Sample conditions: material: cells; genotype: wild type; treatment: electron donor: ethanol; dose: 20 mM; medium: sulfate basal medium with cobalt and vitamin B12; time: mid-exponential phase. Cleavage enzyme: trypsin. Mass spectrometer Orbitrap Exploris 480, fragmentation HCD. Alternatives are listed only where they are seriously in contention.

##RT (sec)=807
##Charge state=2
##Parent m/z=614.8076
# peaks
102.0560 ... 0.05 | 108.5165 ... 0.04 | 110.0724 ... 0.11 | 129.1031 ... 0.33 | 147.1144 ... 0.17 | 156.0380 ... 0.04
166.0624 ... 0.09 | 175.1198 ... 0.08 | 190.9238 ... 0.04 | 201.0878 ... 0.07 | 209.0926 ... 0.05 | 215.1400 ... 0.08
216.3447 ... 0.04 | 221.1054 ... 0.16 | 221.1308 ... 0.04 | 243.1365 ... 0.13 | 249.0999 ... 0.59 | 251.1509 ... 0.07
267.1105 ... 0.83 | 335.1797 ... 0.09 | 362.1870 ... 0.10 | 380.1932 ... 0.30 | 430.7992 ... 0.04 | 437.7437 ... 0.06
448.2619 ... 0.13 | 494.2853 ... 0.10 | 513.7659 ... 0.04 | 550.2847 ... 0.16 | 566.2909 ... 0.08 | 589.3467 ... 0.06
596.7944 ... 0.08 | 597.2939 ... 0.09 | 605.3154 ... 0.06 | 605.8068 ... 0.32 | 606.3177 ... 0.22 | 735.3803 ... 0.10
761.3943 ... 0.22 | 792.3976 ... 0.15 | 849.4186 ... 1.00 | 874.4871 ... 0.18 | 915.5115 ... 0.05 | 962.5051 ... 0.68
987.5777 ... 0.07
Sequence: EHIGGGTELGMK
Confidence: very high
Also possible: none in contention
Modifications: none | Elemental formula: C51H85N15O18S | Calculated monoisotopic mass: 1227.5918 Da | Precursor error: +7.2 ppm | Explained intensity: 73% | Bond coverage: 8 of 11 | Observed mass: 1227.601 Da
Annotation: y1+ 147.1144; y3+ 335.1797; y4+ 448.2619; y7+ 735.3803; y8+ 792.3976; y9+ 849.4186; y10+ 962.5051; y11++ 550.2847; b2+ 267.1105; b3+ 380.1932; y1-H2O+ 129.1031; b2-H2O+ 249.0999; b3-H2O+ 362.1870; a1+ 102.0560; precursor-H2O++ 605.8068; int(EL-CO) 215.1400; int(EL) 243.1365; int(HI) 251.1509; immonium H 110.0724